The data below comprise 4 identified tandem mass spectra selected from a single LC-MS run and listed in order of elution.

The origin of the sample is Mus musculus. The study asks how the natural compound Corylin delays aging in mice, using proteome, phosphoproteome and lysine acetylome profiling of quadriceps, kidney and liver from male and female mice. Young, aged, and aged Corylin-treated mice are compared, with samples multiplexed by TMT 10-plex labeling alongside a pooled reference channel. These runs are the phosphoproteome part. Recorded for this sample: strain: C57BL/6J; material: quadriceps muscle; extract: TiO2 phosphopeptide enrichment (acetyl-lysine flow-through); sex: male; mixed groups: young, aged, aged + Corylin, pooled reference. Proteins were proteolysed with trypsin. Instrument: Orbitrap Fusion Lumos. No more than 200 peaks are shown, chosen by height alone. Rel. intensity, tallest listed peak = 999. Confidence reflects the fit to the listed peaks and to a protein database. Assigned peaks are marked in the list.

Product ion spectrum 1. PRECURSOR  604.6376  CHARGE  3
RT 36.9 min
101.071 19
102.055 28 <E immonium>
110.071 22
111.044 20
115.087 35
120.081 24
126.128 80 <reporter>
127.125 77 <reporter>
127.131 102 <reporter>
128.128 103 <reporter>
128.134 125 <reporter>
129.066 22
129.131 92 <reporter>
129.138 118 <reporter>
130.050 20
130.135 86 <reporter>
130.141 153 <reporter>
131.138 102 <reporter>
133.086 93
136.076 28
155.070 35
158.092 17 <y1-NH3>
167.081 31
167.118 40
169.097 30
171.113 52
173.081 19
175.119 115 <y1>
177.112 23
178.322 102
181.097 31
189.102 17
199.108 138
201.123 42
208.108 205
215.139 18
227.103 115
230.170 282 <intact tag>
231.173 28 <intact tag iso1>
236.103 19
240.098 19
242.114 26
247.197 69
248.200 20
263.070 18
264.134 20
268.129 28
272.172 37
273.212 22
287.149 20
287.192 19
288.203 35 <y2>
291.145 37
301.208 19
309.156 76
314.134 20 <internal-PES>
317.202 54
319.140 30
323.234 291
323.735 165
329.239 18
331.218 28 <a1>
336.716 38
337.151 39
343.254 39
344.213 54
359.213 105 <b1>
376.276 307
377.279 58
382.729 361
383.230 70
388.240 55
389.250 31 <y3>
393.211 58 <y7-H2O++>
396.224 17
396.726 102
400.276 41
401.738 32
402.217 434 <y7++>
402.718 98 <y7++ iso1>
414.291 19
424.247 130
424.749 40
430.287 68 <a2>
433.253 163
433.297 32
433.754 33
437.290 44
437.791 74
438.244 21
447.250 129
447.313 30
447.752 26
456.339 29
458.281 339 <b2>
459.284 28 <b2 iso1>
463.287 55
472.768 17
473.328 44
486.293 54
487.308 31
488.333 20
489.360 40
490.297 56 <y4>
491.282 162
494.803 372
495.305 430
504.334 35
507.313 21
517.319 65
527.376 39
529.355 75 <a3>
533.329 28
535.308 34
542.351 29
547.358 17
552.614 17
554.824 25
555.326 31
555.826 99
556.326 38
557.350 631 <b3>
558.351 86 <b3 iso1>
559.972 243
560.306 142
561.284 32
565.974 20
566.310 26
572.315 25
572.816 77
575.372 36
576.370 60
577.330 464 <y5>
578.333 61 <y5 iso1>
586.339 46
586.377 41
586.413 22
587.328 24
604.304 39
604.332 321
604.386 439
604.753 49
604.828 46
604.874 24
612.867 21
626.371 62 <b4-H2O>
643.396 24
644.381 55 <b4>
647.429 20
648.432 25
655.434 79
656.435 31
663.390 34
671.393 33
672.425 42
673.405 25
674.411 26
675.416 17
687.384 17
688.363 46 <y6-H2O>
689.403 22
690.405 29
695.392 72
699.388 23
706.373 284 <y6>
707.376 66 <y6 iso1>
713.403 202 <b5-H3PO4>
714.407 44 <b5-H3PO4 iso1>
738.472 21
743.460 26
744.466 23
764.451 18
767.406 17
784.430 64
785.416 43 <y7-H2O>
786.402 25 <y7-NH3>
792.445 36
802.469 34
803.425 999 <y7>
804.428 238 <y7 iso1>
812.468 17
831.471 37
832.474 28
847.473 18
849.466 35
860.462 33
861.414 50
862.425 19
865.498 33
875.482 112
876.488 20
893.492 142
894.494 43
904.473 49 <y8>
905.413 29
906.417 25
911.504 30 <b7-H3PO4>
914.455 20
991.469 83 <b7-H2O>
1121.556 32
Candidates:
1. [+229.1629]-EVVSS[+79.9663]PTPESTTLR, 98%

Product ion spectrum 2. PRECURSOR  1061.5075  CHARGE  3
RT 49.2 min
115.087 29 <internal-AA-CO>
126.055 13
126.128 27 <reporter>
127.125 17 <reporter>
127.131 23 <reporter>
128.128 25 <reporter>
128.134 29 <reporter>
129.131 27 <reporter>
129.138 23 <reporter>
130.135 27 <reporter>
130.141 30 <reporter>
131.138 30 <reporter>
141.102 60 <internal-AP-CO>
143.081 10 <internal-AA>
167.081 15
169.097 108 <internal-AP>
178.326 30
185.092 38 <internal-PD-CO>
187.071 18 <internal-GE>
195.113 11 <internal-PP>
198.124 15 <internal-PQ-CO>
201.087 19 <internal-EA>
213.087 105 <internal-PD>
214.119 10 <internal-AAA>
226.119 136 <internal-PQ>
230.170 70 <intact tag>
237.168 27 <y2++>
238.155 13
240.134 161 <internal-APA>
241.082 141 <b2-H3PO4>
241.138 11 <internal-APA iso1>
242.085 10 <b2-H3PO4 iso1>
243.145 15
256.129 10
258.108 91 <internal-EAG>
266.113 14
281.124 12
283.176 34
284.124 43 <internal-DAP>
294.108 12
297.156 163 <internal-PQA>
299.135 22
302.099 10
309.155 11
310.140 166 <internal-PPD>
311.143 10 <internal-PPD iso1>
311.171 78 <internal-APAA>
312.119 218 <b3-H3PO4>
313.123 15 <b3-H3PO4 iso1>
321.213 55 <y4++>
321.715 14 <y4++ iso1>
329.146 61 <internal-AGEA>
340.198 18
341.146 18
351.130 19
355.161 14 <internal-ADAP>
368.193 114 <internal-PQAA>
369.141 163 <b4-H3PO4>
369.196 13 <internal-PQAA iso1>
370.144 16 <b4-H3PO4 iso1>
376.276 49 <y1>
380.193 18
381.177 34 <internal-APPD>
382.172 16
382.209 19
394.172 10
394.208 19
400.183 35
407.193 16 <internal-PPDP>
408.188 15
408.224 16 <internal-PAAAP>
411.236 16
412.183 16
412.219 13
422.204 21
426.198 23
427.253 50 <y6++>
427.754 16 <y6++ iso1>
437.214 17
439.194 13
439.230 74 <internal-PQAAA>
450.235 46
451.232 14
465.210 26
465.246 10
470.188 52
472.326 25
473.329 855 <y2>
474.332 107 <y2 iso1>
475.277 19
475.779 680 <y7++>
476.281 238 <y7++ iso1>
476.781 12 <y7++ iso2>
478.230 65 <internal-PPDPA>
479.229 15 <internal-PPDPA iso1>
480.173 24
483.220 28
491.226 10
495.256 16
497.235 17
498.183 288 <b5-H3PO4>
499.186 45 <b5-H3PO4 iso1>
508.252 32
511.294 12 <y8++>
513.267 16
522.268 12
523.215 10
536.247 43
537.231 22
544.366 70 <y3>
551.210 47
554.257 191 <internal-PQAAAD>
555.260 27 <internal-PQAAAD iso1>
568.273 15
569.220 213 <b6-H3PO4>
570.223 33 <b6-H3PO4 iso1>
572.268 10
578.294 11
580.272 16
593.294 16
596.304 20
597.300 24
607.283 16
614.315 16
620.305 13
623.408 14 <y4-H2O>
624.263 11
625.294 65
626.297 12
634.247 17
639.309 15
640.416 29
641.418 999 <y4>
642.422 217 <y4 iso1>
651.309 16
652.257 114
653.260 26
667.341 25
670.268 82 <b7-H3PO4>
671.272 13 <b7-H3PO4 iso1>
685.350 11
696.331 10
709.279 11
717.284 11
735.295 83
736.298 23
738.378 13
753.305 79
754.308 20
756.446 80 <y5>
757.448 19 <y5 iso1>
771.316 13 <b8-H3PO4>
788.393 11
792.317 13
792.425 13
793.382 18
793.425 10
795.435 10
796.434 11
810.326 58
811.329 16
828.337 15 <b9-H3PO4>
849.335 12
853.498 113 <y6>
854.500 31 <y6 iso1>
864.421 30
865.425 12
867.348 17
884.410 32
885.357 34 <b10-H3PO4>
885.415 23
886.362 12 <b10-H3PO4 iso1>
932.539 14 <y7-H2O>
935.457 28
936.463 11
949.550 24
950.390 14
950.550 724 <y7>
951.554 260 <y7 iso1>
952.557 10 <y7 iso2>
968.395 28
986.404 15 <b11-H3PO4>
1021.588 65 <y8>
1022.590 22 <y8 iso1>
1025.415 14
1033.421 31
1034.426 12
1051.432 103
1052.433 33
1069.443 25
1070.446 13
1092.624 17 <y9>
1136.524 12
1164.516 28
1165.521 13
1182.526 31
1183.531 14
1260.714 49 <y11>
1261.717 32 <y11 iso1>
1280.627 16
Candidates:
1. [+42.0106]-S[+79.9663]EAGEATTGGTTLPQAAADAPAAAPPDPAPK[+229.1629], 99%

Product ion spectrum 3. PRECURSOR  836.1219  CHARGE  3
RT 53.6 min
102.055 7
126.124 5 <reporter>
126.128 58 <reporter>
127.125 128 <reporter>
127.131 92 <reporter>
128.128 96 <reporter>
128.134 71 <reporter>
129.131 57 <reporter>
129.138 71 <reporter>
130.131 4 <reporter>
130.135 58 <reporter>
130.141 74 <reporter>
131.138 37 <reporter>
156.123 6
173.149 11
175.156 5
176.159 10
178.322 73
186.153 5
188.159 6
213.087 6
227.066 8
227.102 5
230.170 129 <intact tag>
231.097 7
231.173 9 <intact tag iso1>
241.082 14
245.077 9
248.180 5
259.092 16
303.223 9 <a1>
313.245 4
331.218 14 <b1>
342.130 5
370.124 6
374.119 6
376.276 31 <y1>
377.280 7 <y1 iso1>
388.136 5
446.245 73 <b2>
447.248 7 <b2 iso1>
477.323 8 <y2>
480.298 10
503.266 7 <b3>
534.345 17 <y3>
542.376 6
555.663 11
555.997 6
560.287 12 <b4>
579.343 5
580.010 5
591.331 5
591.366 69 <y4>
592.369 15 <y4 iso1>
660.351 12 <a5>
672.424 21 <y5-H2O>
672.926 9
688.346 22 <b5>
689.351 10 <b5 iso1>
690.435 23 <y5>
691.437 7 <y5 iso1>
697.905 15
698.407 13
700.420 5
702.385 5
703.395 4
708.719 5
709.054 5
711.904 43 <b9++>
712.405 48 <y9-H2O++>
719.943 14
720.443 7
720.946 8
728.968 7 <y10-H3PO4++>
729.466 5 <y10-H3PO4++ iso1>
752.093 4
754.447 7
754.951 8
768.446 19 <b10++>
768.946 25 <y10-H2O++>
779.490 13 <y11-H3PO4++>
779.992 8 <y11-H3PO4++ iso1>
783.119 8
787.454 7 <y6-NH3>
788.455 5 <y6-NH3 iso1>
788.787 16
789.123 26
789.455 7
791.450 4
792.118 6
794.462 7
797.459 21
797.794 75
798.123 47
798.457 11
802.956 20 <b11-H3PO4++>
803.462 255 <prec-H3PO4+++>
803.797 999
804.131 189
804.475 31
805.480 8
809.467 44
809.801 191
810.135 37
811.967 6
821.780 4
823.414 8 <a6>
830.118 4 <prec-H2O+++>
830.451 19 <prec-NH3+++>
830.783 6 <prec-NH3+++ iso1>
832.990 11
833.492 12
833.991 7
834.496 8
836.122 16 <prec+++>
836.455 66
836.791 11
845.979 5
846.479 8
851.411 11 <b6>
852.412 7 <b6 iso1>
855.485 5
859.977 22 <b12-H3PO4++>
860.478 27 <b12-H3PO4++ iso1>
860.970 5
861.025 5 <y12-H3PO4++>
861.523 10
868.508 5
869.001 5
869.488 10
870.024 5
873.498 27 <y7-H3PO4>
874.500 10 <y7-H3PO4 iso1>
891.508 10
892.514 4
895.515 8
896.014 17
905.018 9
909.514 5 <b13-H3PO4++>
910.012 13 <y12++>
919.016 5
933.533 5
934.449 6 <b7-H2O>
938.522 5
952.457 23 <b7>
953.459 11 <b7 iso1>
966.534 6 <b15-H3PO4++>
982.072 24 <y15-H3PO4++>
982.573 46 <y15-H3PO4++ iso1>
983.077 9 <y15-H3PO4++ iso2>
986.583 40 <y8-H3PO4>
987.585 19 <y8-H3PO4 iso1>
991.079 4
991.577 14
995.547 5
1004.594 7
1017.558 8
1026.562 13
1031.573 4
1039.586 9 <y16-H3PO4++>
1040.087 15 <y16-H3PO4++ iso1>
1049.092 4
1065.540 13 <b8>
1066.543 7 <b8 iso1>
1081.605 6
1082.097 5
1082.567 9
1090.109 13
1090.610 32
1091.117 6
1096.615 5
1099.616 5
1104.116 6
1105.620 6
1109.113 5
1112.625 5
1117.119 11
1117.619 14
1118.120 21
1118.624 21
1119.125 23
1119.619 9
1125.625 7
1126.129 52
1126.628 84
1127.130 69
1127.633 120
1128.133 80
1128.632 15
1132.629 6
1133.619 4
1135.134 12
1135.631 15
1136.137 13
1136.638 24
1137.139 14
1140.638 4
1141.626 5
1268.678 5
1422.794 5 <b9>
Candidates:
1. [+229.1629]-TDGGQYTLK[+229.1629]LS[+79.9663]NVGGTK[+229.1629], 99%

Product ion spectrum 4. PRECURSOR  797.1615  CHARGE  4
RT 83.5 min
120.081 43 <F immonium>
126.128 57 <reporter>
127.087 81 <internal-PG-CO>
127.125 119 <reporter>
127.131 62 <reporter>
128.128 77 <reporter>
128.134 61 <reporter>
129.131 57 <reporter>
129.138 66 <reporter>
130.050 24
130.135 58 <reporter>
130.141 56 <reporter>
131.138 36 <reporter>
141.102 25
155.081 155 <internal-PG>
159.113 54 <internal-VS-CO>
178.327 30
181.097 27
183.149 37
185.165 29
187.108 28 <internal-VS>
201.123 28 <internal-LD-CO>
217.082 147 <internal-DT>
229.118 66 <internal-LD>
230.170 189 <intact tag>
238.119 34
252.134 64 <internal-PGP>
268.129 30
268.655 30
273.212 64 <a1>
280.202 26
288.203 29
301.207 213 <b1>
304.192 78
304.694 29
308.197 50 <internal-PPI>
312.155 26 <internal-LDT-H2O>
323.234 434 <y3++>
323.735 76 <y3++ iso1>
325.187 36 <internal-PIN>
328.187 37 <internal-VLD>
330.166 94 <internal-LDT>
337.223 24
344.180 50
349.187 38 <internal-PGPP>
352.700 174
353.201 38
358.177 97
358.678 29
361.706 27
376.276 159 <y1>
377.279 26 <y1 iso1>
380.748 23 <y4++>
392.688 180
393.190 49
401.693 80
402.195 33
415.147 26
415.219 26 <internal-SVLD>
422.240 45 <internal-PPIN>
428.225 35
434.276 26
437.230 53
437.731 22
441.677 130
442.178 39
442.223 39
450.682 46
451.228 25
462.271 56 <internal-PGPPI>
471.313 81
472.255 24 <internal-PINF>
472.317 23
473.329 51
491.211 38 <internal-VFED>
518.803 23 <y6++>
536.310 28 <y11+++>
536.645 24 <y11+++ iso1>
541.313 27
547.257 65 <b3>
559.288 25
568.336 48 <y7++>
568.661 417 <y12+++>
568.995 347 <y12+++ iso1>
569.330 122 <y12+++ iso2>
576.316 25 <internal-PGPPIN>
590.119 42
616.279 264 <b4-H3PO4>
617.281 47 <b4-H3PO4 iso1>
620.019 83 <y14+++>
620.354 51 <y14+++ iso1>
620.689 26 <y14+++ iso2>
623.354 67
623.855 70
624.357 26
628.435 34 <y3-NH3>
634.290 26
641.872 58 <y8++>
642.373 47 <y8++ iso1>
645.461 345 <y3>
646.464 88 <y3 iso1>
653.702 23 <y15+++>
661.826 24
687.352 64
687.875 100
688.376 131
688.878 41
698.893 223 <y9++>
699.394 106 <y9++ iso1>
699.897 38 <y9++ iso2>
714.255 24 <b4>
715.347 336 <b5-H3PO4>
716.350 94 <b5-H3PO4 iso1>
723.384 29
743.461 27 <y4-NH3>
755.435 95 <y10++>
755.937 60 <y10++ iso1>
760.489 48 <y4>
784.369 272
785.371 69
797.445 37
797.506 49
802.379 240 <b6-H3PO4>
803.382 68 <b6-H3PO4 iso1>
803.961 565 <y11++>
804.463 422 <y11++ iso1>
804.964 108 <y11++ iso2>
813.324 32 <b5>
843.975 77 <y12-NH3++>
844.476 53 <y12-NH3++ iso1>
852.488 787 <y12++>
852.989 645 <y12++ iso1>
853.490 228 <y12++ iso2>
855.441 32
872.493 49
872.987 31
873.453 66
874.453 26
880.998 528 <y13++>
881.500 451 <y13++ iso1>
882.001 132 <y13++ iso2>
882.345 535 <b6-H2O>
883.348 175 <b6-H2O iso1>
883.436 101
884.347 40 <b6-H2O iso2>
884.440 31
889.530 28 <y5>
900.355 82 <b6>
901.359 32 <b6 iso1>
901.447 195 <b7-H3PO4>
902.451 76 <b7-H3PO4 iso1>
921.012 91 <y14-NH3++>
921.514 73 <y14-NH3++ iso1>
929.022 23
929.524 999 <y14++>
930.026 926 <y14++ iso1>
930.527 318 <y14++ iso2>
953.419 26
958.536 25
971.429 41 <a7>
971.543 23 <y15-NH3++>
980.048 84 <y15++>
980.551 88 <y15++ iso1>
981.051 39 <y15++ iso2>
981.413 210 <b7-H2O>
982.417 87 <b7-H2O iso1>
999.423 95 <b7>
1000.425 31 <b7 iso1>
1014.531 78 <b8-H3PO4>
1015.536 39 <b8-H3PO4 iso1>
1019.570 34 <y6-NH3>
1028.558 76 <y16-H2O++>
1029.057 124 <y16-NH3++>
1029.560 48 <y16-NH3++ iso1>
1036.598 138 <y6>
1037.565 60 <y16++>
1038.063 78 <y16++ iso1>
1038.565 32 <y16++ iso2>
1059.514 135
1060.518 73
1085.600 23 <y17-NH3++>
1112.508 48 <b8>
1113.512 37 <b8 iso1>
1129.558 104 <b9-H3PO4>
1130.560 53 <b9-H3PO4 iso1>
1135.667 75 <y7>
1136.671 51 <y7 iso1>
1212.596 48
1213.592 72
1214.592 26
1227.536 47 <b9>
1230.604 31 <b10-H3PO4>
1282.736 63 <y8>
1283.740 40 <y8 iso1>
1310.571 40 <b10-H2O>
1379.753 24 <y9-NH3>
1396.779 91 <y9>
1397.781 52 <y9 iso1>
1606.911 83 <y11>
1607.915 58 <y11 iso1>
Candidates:
1. [+229.1629]-APC[+45.9877]S[+79.9663]VSVLDTPGPPINFVFEDIRK[+229.1629], 99%